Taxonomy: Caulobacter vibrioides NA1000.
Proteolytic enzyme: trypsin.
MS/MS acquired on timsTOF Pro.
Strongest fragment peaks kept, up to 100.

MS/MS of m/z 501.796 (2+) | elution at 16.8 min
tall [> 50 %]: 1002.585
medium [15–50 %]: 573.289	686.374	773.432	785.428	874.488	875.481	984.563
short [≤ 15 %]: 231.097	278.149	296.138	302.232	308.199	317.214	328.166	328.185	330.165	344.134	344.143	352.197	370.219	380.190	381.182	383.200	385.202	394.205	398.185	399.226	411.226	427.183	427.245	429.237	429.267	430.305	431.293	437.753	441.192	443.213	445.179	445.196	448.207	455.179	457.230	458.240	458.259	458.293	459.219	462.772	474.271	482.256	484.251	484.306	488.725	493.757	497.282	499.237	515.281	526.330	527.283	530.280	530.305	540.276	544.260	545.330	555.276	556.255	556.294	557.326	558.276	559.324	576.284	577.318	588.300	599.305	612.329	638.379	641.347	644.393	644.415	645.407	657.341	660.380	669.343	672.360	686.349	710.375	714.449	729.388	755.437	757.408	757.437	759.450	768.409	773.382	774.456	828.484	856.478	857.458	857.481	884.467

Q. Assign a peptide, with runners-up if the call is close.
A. KTEVDIVAK 0.99

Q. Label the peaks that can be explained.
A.
mz,ion
317.214,y(3)
328.185,int(VDI)
330.165,int(TEV)
344.143,int(EVD)
399.226,int(DIVA)
429.237,y(8)-NH3(2+)
430.305,y(4)
437.753,y(8)(2+)
445.196,int(TEVD)
457.230,int(EVDI)
458.259,b(4)
545.330,y(5)
555.276,b(5)-H2O
556.255,b(5)-NH3
573.289,b(5)
644.393,y(6)
669.343,b(6)-NH3
686.374,b(6)
755.437,y(7)-H2O
768.409,b(7)-NH3
773.432,y(7)
785.428,b(7)
828.484,a(8)
856.478,b(8)
857.458,y(8)-NH3
874.488,y(8)
1002.585,precursor

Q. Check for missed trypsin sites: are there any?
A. Missed after K1; count 1.

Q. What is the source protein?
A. DEAD-box ATP-dependent RNA helicase RhpA (rhlB, A0A0H3C8I9), residues 256 to 264.